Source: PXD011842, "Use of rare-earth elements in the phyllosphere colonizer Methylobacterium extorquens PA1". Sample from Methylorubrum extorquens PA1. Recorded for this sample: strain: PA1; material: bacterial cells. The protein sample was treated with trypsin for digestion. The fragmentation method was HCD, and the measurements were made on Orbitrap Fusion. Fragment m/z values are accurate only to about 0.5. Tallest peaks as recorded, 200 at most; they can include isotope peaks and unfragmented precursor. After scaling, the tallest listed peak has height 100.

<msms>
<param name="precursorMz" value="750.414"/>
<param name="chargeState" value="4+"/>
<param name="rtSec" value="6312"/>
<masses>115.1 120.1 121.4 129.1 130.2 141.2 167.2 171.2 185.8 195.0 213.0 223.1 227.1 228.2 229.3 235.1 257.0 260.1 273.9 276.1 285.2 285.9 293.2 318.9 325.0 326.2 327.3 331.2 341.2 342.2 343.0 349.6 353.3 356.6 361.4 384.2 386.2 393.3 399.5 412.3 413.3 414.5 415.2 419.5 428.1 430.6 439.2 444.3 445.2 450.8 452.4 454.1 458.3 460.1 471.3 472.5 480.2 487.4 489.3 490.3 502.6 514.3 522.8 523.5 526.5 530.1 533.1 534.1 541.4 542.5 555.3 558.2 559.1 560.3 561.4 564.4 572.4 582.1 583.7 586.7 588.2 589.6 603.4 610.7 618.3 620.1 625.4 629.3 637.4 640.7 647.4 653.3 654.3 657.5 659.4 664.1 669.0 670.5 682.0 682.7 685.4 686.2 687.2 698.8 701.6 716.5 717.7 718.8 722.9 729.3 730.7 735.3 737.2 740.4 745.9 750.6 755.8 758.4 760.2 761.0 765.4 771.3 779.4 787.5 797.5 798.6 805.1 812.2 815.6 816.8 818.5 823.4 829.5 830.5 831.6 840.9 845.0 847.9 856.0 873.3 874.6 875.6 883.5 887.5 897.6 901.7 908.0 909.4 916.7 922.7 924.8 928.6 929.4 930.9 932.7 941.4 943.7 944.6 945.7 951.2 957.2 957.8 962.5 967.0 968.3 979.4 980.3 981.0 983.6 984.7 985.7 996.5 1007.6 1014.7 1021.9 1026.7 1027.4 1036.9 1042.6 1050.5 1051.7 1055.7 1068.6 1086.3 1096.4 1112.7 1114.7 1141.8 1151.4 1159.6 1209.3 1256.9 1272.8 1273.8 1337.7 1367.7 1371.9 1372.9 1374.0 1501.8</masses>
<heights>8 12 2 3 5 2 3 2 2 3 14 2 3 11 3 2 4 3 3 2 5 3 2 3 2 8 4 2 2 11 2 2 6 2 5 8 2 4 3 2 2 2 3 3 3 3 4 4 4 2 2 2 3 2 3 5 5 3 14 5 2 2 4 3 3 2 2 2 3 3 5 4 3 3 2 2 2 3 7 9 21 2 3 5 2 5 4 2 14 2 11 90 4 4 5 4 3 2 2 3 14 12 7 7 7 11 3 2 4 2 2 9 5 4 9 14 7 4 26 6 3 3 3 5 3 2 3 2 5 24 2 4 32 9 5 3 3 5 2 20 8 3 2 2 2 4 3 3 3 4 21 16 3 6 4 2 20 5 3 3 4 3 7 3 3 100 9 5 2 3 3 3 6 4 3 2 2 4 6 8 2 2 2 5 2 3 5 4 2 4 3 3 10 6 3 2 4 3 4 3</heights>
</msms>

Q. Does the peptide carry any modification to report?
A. Yes, this peptide carries carbamylation on the N-terminus.

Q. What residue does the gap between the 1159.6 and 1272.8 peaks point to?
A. The gap is 113.2, which matches leucine or isoleucine (L/I), residue mass 113.1.

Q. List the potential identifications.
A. (carb)-ALGGIKDMGGVPDLLFVIDTNKEQLAIK (0.90)

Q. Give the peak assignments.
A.
b1	115.1
Imm-F	120.1
b2	228.2
b3	285.2
b4	342.2
y5	572.4
y17^3	653.3
precursor-H2O^4	745.9
y13^2	760.2
y14^2	816.8
b8 or y7	829.5
y15^2	873.3
y26^3	924.8
y8	943.7
y8+i	944.6
y17^2	979.4
b11	1042.6
y10	1159.6
y11	1272.8
y11+i	1273.8
b14	1367.7
y12	1371.9
y12+i	1372.9

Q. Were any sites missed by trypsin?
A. Number missed: 2, directly after K6 and K22.

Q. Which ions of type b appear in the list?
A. b1, b2, b3, b4, b11 and b14.

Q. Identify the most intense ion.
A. m/z 979.4 is identified as y17^2, representing the last 17 residues (PDLLFVIDTNKEQLAIK), charge 2+.